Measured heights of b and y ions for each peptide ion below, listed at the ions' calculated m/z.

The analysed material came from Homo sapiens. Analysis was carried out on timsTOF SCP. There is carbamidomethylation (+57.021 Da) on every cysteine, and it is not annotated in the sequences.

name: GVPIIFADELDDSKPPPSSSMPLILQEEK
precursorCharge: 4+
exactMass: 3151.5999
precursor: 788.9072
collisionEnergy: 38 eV
ions:
- x: 405.198
  relInt: 45.7
  annotation: "y3"
- x: 480.318
  relInt: 54.8
  annotation: "b5"
- x: 485.284
  relInt: 100.0
  annotation: "y8++"
- x: 627.386
  relInt: 41.7
  annotation: "b6"
- x: 646.341
  relInt: 40.0
  annotation: "y5"
- x: 759.425
  relInt: 25.1
  annotation: "y6"
- x: 969.562
  relInt: 53.7
  annotation: "y8"
- x: 1027.010
  relInt: 48.6
  annotation: "b20++"

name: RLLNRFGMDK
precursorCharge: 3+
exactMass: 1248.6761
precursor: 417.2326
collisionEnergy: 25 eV
ions:
- x: 262.140
  relInt: 66.5
  annotation: "y2"
- x: 270.192
  relInt: 60.5
  annotation: "b2"
- x: 383.277
  relInt: 22.4
  annotation: "b3"
- x: 393.180
  relInt: 44.7
  annotation: "y3"
- x: 429.259
  relInt: 76.3
  annotation: "b7++"
- x: 494.779
  relInt: 71.7
  annotation: "b8++"
- x: 547.295
  relInt: 75.0
  annotation: "y9++"
- x: 552.293
  relInt: 100.0
  annotation: "b9++"
- x: 597.270
  relInt: 52.0
  annotation: "y5"
- x: 1093.582
  relInt: 18.4
  annotation: "y9"

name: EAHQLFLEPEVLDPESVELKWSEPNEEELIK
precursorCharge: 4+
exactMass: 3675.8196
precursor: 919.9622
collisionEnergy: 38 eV
ions:
- x: 338.146
  relInt: 44.8
  annotation: "b3"
- x: 363.682
  relInt: 53.9
  annotation: "b6++"
- x: 466.204
  relInt: 62.4
  annotation: "b4"
- x: 484.745
  relInt: 77.3
  annotation: "b8++"
- x: 486.256
  relInt: 76.6
  annotation: "y8++"
- x: 533.272
  relInt: 69.5
  annotation: "b9++"
- x: 579.289
  relInt: 50.6
  annotation: "b5"
- x: 597.793
  relInt: 58.4
  annotation: "b10++"
- x: 631.366
  relInt: 33.8
  annotation: "y5"
- x: 647.327
  relInt: 81.8
  annotation: "b11++"
- x: 687.333
  relInt: 86.4
  annotation: "y11++"
- x: 703.869
  relInt: 68.2
  annotation: "b12++"
- x: 726.357
  relInt: 55.9
  annotation: "b6"
- x: 761.383
  relInt: 27.9
  annotation: "b13++"
- x: 839.441
  relInt: 61.0
  annotation: "b7"
- x: 872.444
  relInt: 44.8
  annotation: "y14++"
- x: 921.978
  relInt: 79.9
  annotation: "y15++"
- x: 968.484
  relInt: 100.0
  annotation: "b8"
- x: 971.504
  relInt: 57.8
  annotation: "y8"
- x: 1078.542
  relInt: 66.2
  annotation: "y18++"
- x: 1100.547
  relInt: 37.0
  annotation: "y9"
- x: 1136.055
  relInt: 48.0
  annotation: "y19++"
- x: 1187.579
  relInt: 53.2
  annotation: "y10"
- x: 1192.597
  relInt: 50.6
  annotation: "y20++"
- x: 1194.579
  relInt: 13.0
  annotation: "b10"
- x: 1293.647
  relInt: 35.7
  annotation: "b11"
- x: 1355.179
  relInt: 74.7
  annotation: "y23++"

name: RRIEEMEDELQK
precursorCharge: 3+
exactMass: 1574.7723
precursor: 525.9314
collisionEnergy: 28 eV
ions:
- x: 275.171
  relInt: 39.5
  annotation: "y2"
- x: 517.298
  relInt: 32.8
  annotation: "y4"
- x: 530.248
  relInt: 33.6
  annotation: "b8++"
- x: 555.336
  relInt: 40.3
  annotation: "b4"
- x: 594.769
  relInt: 100.0
  annotation: "b9++"
- x: 632.325
  relInt: 25.2
  annotation: "y5"
- x: 651.311
  relInt: 36.5
  annotation: "b10++"
- x: 715.341
  relInt: 76.1
  annotation: "b11++"
- x: 761.368
  relInt: 24.4
  annotation: "y6"
- x: 1188.531
  relInt: 4.6
  annotation: "b9"